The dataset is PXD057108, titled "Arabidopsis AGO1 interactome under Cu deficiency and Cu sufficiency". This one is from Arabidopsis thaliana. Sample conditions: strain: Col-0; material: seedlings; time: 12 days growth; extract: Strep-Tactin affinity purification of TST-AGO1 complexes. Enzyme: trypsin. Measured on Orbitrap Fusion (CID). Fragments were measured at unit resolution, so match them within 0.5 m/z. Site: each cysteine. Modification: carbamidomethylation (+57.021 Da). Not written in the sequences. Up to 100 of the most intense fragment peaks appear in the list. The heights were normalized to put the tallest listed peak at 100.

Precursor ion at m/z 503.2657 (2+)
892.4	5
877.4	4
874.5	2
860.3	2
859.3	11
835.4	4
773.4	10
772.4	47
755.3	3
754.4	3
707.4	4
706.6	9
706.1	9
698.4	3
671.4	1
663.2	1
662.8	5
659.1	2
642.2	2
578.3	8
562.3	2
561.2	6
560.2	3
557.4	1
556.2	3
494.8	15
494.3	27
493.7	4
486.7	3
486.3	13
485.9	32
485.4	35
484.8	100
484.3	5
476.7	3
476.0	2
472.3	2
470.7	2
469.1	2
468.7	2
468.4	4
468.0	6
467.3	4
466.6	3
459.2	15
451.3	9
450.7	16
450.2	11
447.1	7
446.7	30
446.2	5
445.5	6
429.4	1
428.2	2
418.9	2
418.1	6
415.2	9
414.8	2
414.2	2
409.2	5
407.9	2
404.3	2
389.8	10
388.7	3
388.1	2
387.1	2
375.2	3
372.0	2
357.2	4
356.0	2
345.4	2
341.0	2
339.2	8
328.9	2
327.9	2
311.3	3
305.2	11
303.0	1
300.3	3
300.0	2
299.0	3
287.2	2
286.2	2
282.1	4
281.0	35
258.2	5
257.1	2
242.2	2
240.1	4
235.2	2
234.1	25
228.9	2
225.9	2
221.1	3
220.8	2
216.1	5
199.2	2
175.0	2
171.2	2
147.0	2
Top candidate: LGEKQSESK
Match probability: 99%
Not ruled out: -
Modifications: none; Elemental formula: C41H72N12O17; Share of listed intensity explained: 30%; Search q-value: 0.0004; Neutral mass: 1004.517 Da; Order not fixed by the main ion series: S6-E7
Fragment assignments:
234.1	y2
450.2	y4
578.3	y5
706.1	y6
835.4	y7
892.4	y8
446.7	y8^2
556.2	b5
772.4	b7
859.3	b8
216.1	y2-H2O
560.2	y5-H2O
561.2	y5-NH3
754.4	b7-H2O
494.3	parent-H2O^2
562.3	y5-NH3 13C
773.4	b7 13C
860.3	b8 13C